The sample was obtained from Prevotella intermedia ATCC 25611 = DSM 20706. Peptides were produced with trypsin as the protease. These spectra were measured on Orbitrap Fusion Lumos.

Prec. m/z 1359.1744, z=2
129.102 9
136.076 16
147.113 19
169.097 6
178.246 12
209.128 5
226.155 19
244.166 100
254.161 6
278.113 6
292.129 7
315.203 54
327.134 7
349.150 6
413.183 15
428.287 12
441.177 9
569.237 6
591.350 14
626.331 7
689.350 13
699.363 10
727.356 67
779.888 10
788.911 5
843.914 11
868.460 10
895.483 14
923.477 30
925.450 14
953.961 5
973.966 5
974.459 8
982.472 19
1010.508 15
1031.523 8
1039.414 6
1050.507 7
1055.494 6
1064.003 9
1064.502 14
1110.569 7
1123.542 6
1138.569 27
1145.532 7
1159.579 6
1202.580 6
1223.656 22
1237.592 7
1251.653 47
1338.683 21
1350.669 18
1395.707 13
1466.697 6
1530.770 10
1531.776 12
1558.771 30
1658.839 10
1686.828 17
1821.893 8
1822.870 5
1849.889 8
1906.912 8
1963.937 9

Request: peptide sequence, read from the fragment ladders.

Precursor m/z 1359.1744 at 2+ works out to 2716.334 Da neutral mass.

y ions read from the C-terminal end; the starting point is water plus a proton (19.018):
y1 147.113: +128.095 = K
y2 244.166: +97.053 = P
y3 315.203: +71.037 = A
y4 428.287: +113.084 = L/I
y5 591.350: +163.063 = Y
y 868.460: +277.110 = possibly N + Y
y 1031.523: +163.063 = Y
y 1159.579: +128.056 = Q
y 1466.697: +307.118 = possibly C(+57.02) + F
Taking the last y ion from MH+ leaves 1250.64 = unidentified residues

Here is the b series, read from the N-terminus and starting from a proton (1.007):
b2 254.161: +253.154 = possibly P + R
b 727.356: +473.195 = unidentified residues
b 923.477: +196.121 = possibly P + V
b 1010.508: +87.031 = S
b 1138.569: +128.061 = Q
b 1251.653: +113.084 = L/I
b 1338.683: +87.030 = S
b 1395.707: +57.024 = G
b 1558.771: +163.064 = Y
b 1686.828: +128.057 = Q
b 1849.889: +163.061 = Y
b 1906.912: +57.023 = G
b 1963.937: +57.025 = G

Between the cleavages of b 1963.937 and y 591.350, by the precursor mass: 163.06 = Y

These steps get as far as [253.154][473.195][196.121]SQLSGYQYGGYYLAPK, leaving the gaps open. L is written for L/I.

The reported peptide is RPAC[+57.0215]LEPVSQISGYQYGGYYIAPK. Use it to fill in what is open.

253.154 = RP (calculated 253.154)
473.195 = AC[+57.0215]LE (calculated 473.194)
196.121 = PV (calculated 196.121)
Its calculated mass is 2716.332 Da, and the precursor gives 2716.334.

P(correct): 0.99
Fragment ions:
ion	m/z
y1-H2O	129.10
Imm-Y	136.08
y1	147.11
PA internal	169.10
y2-H2O	226.16
y2	244.17
b2	254.16
YGG internal	278.11
YQ internal	292.13
y3	315.20
YY internal	327.13
GYQ internal	349.15
y4	428.29
YGGY internal	441.18
y5	591.35
b13-H2O^2	689.35
a6	699.36
b6	727.36
b14^2	779.89
b15^2	843.91
y8	868.46
a8	895.48
b8	923.48
b16^2	925.45
b17^2	953.96
b18-NH3^2	973.97
b18^2	982.47
b9	1010.51
y9	1031.52
b19-NH3^2	1055.49
b19^2	1064.00
b19^2+i	1064.50
a10	1110.57
b10	1138.57
b20^2	1145.53
y10	1159.58
a11	1223.66
b22^2	1237.59
b11	1251.65
b12	1338.68
precursor-NH3^2	1350.67
b13	1395.71
y13	1466.70
a14	1530.77
a14+i	1531.78
b14	1558.77
a15	1658.84
b15	1686.83
a16	1821.89
b16	1849.89
b17	1906.91
b18	1963.94